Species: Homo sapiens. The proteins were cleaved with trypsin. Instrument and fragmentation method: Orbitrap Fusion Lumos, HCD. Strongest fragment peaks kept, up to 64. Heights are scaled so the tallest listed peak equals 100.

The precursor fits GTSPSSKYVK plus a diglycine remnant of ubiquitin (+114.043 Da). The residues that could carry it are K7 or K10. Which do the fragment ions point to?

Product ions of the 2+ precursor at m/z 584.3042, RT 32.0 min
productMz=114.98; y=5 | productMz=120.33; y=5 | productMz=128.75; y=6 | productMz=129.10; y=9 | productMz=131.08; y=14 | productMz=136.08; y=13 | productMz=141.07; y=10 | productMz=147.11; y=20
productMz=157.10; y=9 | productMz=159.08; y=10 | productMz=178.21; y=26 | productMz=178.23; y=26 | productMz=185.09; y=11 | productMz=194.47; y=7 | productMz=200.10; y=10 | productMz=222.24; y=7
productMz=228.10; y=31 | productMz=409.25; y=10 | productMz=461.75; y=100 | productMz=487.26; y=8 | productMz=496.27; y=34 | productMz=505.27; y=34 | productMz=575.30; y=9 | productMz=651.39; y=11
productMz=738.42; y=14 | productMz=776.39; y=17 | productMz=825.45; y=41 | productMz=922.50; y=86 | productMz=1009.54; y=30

It is on K7, making the peptide GTSPSSK[+114.0429]YVK. Ion(s) y1 at 147.11 and y3 at 409.25: match for K7, no match for K10.

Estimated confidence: secure, 99%
Peak assignments:
147.11,y1 +K
409.25,y3 +YV
651.39,y4 +K[+114.0429]
738.42,y5 +S
825.45,y6 +S
922.50,y7 +P
461.75,y7^2
1009.54,y8 +S
505.27,y8^2
159.08,b2 +GT
129.10,y1-18
496.27,y8-18^2
141.07,b2-18
228.10,b3-18
131.08,a2
575.30,precursor-18^2
157.10,internal-SP-28
185.09,internal-SP
776.39,internal-PSSK[+114.0429]YV
136.08,Imm-Y